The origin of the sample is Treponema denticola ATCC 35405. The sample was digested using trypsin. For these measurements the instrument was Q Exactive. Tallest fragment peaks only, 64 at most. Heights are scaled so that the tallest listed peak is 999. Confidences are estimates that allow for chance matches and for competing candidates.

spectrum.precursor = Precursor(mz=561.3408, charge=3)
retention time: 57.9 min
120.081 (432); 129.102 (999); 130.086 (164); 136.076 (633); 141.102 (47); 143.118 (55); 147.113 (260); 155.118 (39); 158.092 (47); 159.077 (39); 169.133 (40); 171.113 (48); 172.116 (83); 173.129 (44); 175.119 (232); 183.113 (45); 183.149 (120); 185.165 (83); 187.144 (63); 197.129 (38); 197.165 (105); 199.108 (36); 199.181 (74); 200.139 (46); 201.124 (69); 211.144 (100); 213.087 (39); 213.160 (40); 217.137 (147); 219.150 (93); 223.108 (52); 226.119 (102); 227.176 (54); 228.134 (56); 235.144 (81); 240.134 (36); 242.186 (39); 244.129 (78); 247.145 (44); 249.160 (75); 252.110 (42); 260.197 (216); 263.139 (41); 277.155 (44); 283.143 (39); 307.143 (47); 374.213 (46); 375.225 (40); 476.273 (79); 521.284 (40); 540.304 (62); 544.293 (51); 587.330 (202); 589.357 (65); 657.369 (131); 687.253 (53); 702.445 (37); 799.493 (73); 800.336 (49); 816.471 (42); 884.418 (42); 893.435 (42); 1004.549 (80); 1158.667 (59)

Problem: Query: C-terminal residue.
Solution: K (lysine).

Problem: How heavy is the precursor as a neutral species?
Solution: That works out to 1681.001 Da: (m/z − 1.00728) × 3.

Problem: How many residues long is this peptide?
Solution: Length: 15 residues.

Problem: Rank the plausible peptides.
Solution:
1) KIIVDKDAPLITDIK | 0.99

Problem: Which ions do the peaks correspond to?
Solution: y(1) 147.11, y(2) 260.20, y(3) 375.23, y(4) 476.27, y(5) 589.36, y(6) 702.45, y(7) 799.49, b(2) 242.19, y(1)-18 129.10, y(1)-17 130.09, b(3)-18^2+ 169.13

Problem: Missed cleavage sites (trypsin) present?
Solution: After K1 and K6; 2 in total.

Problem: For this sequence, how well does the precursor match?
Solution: The calculated m/z is 561.3415, so the error is -1.2 ppm.